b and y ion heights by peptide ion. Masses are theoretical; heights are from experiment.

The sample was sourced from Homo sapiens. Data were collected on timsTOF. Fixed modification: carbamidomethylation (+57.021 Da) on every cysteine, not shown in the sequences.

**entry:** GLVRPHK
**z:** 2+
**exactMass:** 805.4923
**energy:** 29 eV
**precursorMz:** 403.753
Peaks
moz = 284.172; ab = 56; ann = y2
moz = 381.224; ab = 53; ann = y3
moz = 426.282; ab = 36; ann = b4
moz = 523.335; ab = 80; ann = b5
moz = 537.326; ab = 40; ann = y4
moz = 636.394; ab = 100; ann = y5
moz = 660.394; ab = 41; ann = b6
//

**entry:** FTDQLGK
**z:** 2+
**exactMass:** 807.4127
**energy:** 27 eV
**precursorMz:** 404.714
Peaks
moz = 249.123; ab = 53; ann = b2
moz = 317.218; ab = 40; ann = y3
moz = 364.150; ab = 12; ann = b3
moz = 445.277; ab = 38; ann = y4
moz = 560.304; ab = 42; ann = y5
moz = 661.352; ab = 100; ann = y6
moz = 662.314; ab = 33; ann = b6
//

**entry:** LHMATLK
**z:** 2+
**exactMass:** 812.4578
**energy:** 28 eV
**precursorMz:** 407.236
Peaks
moz = 251.150; ab = 55; ann = b2
moz = 361.245; ab = 100; ann = y3
moz = 432.282; ab = 33; ann = y4
moz = 453.228; ab = 63; ann = b4
moz = 563.322; ab = 40; ann = y5
moz = 700.381; ab = 23; ann = y6
//

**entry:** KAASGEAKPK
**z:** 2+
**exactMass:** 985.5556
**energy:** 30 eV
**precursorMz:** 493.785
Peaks
moz = 244.166; ab = 88; ann = y2
moz = 443.298; ab = 44; ann = y4
moz = 544.273; ab = 89; ann = b6
moz = 629.362; ab = 40; ann = y6
moz = 716.394; ab = 100; ann = y7
moz = 743.405; ab = 79; ann = b8
moz = 787.431; ab = 40; ann = y8
moz = 858.468; ab = 53; ann = y9
//

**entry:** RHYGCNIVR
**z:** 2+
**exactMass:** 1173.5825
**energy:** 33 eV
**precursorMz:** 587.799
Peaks
moz = 294.167; ab = 79; ann = b2
moz = 661.345; ab = 24; ann = y5
moz = 674.283; ab = 82; ann = b5
moz = 718.366; ab = 57; ann = y6
moz = 788.326; ab = 21; ann = b6
moz = 881.430; ab = 47; ann = y7
moz = 901.410; ab = 49; ann = b7
moz = 1000.478; ab = 100; ann = b8
moz = 1018.489; ab = 53; ann = y8
//

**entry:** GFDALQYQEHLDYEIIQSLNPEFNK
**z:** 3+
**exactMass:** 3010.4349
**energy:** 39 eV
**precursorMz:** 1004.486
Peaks
moz = 634.320; ab = 61; ann = y5
moz = 748.362; ab = 82; ann = y6
moz = 855.376; ab = 100; ann = b14²⁺
moz = 861.446; ab = 57; ann = y7
moz = 911.918; ab = 86; ann = b15²⁺
moz = 948.479; ab = 43; ann = y8
moz = 1076.537; ab = 76; ann = y9
moz = 1189.569; ab = 75; ann = b20²⁺
moz = 1254.606; ab = 59; ann = y20²⁺
//

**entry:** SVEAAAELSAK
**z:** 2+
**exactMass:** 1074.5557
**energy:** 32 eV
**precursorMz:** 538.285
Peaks
moz = 305.182; ab = 34; ann = y3
moz = 316.150; ab = 23; ann = b3
moz = 387.187; ab = 31; ann = b4
moz = 418.266; ab = 50; ann = y4
moz = 458.225; ab = 11; ann = b5
moz = 547.309; ab = 40; ann = y5
moz = 618.346; ab = 100; ann = y6
moz = 689.383; ab = 41; ann = y7
moz = 760.420; ab = 43; ann = y8
moz = 889.463; ab = 63; ann = y9
//

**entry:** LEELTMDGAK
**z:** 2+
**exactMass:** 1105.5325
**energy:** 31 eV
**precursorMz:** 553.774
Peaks
moz = 218.150; ab = 28; ann = y2
moz = 243.134; ab = 44; ann = b2
moz = 275.171; ab = 33; ann = y3
moz = 372.177; ab = 23; ann = b3
moz = 390.198; ab = 69; ann = y4
moz = 485.261; ab = 27; ann = b4
moz = 521.239; ab = 61; ann = y5
moz = 622.286; ab = 55; ann = y6
moz = 717.349; ab = 12; ann = b6
moz = 735.371; ab = 98; ann = y7
moz = 832.376; ab = 25; ann = b7
moz = 864.413; ab = 100; ann = y8
moz = 993.456; ab = 36; ann = y9
//

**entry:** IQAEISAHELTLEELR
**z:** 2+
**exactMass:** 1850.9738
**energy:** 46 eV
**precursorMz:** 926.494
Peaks
moz = 659.372; ab = 20; ann = y5
moz = 760.420; ab = 84; ann = y6
moz = 873.504; ab = 82; ann = y7
moz = 1210.643; ab = 100; ann = y10
moz = 1297.675; ab = 90; ann = y11
moz = 1306.700; ab = 75; ann = b12
//